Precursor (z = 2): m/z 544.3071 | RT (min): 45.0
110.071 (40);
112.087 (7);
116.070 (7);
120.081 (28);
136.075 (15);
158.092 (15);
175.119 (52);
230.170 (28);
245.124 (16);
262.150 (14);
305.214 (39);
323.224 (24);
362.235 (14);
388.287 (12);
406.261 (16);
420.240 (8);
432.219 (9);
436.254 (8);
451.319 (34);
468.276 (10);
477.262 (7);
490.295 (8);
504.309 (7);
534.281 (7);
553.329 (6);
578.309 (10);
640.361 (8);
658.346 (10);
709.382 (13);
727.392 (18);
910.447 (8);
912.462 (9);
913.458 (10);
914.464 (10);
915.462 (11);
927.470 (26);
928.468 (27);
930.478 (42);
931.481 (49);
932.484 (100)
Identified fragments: {"175.119": "y1+", "262.150": "y2+", "406.261": "b1+", "553.329": "b2+", "640.361": "b3+", "727.392": "b4+", "158.092": "y1-NH3+", "245.124": "y2-NH3+", "709.382": "b4-H2O+", "112.087": "Imm-R-NH3", "120.081": "Imm-F", "305.214": "tag ion"}
ID: (+304.21)-TFSSVSR (confidence 99%)
Calculated monoisotopic mass: 1086.5994 Da
Error: +0.2 ppm
Matched intensity: 29%
Cleavages seen: 6 of 6
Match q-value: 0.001
Taxon: Mus musculus
Neutral mass: 1086.600 Da
Order not fixed by the main ion series: none

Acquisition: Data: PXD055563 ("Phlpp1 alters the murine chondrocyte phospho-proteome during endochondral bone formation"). Organism: Mus musculus. The sample: material: chondrocytes; extract: total protein (unenriched); fraction: 05. Digestion of the proteins employed trypsin. Spectrometer: Orbitrap Fusion Lumos.